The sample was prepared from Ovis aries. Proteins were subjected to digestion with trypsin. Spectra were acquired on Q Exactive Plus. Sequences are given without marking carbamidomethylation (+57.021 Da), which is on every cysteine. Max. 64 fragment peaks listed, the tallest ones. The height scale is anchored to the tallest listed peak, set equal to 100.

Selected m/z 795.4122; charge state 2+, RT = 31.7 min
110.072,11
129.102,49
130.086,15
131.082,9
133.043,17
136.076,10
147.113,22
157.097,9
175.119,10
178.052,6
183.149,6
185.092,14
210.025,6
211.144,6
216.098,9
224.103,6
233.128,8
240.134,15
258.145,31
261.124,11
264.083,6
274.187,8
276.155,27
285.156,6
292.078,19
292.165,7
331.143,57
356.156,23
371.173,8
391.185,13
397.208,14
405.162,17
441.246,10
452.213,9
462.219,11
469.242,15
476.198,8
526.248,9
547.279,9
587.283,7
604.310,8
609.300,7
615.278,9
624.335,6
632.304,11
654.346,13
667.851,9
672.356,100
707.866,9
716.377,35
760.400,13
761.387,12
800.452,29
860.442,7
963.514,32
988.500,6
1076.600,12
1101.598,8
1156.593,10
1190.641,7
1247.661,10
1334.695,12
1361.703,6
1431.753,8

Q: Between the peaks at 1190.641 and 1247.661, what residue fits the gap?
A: It works out to 57.020, which fits glycine (G) (residue mass 57.021).

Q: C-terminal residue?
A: K = lysine.

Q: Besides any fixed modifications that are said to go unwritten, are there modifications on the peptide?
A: No, nothing to report.

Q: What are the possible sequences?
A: GTPSGNLYKPLADEK
Posterior probability: 99%

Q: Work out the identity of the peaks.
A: [(147.113, "y1"), (276.155, "y2"), (391.185, "y3"), (462.219, "y4"), (672.356, "y6"), (800.452, "y7"), (963.514, "y8"), (1076.600, "y9"), (1190.641, "y10"), (1247.661, "y11"), (624.335, "y11^2+"), (1334.695, "y12"), (667.851, "y12^2+"), (1431.753, "y13"), (716.377, "y13^2+"), (129.102, "y1-H2O"), (130.086, "y1-NH3"), (258.145, "y2-H2O"), (654.346, "y6-H2O"), (707.866, "y13-NH3^2+"), (609.300, "b7-H2O"), (131.082, "a2"), (157.097, "int PS-CO"), (183.149, "int PL-CO"), (185.092, "int PS"), (211.144, "int PL"), (285.156, "int GNL"), (292.165, "int YK"), (356.156, "int PSGN"), (397.208, "int PLAD"), (469.242, "int PSGNL"), (526.248, "int PLADE"), (632.304, "int PSGNLY"), (136.076, "imm(Y)")]

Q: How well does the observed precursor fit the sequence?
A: The deviation from the calculated m/z of 795.4121 is +0.1 ppm.

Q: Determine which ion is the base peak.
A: mz=672.356; ion=y6; description=the last 6 residues (PLADEK), charge 1+

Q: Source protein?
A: Uncharacterized protein (JEQ12_001018, A0A836APE8), residues 110 to 124 (shared; other genes: 2).

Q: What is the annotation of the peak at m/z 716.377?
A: m/z 716.377: y13^2+, the last 13 residues (PSGNLYKPLADEK), charge 2+.